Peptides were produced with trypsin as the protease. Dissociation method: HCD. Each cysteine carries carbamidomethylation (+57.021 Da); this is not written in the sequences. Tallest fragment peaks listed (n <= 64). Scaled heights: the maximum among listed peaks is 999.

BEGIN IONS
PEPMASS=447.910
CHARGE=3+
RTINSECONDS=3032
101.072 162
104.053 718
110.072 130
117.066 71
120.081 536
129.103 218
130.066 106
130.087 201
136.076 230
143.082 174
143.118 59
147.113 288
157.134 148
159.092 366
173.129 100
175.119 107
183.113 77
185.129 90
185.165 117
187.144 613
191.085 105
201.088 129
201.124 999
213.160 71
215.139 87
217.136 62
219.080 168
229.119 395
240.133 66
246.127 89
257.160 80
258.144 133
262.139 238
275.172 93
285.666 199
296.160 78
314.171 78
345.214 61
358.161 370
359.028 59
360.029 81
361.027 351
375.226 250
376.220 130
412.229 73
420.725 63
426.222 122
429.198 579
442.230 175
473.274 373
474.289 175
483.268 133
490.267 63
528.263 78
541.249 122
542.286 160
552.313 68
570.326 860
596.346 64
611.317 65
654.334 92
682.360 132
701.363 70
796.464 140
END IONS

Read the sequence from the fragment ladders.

For the precursor at m/z 447.910 in charge state 3+, the neutral mass is 1340.708 Da.

The y series goes from the C-terminus, and its starting value is water plus a proton (19.018):
y1 147.113: +128.095 = K
y2 275.172: +128.059 = Q
y3 376.220: +101.048 = T
y4 473.274: +97.054 = P
y5 570.326: +97.052 = P
y6 701.363: +131.037 = M
Difference between MH+ and the last y ion: 640.35 = an unresolved gap

b ions read from the N-terminal end; the starting point is a proton (1.007):
b2 229.119: +228.112 = perhaps D + L/I, or E + V, or M + P (order unknown)
b3 358.161: +129.042 = E
b4 429.198: +71.037 = A
b5 542.286: +113.088 = L/I

From b 542.286, y 701.363 and the neutral mass: 99.07 = V

Result: <228.112>EALVMPPTQK, incomplete where a mass is shown. Mass does not tell L from I, so L stands for either.

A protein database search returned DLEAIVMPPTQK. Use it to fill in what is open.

228.112 Da is DL, whose residues add up to 228.111.
The peptide's calculated mass is 1340.701 Da.

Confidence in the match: 0.99
Marked peaks: 147.113 = y1 | 275.172 = y2 | 376.220 = y3 | 473.274 = y4 | 570.326 = y5 | 285.666 = y5 2+ | 701.363 = y6 | 229.119 = b2 | 358.161 = b3 | 429.198 = b4 | 542.286 = b5 | 129.103 = y1-H2O | 130.087 = y1-NH3 | 257.160 = y2-H2O | 258.144 = y2-NH3 | 552.313 = y5-H2O | 201.124 = a2 | 442.230 = precursor-NH3 3+ | 157.134 = internal AI-CO | 185.129 = internal AI | 185.165 = internal IV-CO | 201.088 = internal EA | 213.160 = internal IV | 296.160 = internal PPT | 314.171 = internal LEA | 101.072 = immonium Q | 104.053 = immonium M